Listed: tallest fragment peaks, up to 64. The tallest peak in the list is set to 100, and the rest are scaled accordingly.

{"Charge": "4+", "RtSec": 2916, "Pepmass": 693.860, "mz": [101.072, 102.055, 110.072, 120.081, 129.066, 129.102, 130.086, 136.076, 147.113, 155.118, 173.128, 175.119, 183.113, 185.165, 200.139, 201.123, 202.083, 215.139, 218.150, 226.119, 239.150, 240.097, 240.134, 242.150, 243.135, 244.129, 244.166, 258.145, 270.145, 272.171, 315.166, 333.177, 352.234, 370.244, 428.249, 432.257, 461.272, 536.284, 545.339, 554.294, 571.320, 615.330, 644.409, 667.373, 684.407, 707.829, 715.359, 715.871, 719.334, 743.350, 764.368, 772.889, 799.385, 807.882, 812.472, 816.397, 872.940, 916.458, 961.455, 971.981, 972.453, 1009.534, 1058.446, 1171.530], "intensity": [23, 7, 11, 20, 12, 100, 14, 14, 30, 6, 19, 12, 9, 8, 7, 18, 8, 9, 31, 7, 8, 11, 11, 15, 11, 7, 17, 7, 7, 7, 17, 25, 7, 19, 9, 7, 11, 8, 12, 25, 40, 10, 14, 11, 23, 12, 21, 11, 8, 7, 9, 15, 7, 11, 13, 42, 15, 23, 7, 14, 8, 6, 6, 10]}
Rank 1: KQISNLQQSISDAEQRGENALKDAK at M+1 (prob. 80%); or KQISNLQQ[Deamidated]SISDAEQRGENALKDAK (prob. 10%)
Either deamidation, or the instrument picked a heavier isotope.
Protein's organism: Homo sapiens
Fragment assignments for the leading candidate:
immonium Q: 101.072
immonium E: 102.055
b2-H2O++: 120.081
y1-H2O: 129.102
y1-NH3: 130.086
y1: 147.113
y2-H2O: 200.139
y2-NH3: 201.123
SN internal: 202.083
y2: 218.150
b2-H2O: 239.150
b2-NH3: 240.134
QI internal: 242.150
KD internal: 244.129
y3-H2O: 315.166
y3: 333.177
b3-H2O: 352.234
b3: 370.244
ISNL internal: 428.249
y4: 461.272
b5-NH3: 554.294
b5: 571.320
y11++: 615.330
b6-NH3: 667.373
b6: 684.407
y14-NH3++: 764.368
y14++: 772.889
y15-NH3++: 807.882
b7: 812.472
y15++: 816.397
y16++: 872.940
y17++: 916.458
y18-NH3++: 971.981
b9-H2O: 1009.534

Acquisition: This one is from Homo sapiens. Recorded for this sample: strain: HUVEC (primary human umbilical vein endothelial cells); material: cell culture supernatant (secretome); treatment: interleukin-1 beta; method: shotgun LC-MS/MS, Q Exactive. The digest was prepared with trypsin. MS2 fragmentation method: HCD.